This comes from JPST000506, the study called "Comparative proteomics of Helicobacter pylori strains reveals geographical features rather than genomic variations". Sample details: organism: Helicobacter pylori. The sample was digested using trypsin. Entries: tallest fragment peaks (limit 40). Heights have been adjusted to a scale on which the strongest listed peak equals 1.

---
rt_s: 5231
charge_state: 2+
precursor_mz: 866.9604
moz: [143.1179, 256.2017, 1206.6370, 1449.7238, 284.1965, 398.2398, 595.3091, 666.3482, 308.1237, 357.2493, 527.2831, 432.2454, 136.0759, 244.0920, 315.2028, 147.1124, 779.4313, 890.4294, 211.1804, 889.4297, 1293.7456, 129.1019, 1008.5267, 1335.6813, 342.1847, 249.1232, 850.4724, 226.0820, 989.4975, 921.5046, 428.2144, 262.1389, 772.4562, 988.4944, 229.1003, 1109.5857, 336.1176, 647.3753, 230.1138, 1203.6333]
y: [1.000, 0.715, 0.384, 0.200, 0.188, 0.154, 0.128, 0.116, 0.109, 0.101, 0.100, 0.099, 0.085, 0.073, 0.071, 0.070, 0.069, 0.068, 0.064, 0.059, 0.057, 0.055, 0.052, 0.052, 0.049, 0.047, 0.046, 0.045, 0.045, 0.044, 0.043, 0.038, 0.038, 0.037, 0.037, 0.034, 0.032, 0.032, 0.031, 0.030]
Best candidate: [Carbamidomethyl]-IINEPTSAALAYGLDK [0.65]
Interpreted peaks: 143.12 a1, 256.20 a2, 1206.64 y12, 1449.72 y14, 284.20 b2, 398.24 b3, 595.31 y5, 666.35 y6, 527.28 b4, 432.25 y4, 136.08 imm(Y), 244.09 int(NE), 147.11 y1, 779.43 y7, 129.10 y1-H2O, 1335.68 y13, 850.47 y8, 226.08 int(NE-H2O), 921.50 y9, 428.21 int(PTSAA), 262.14 y2, 1109.59 y11, 230.11 int(SAA)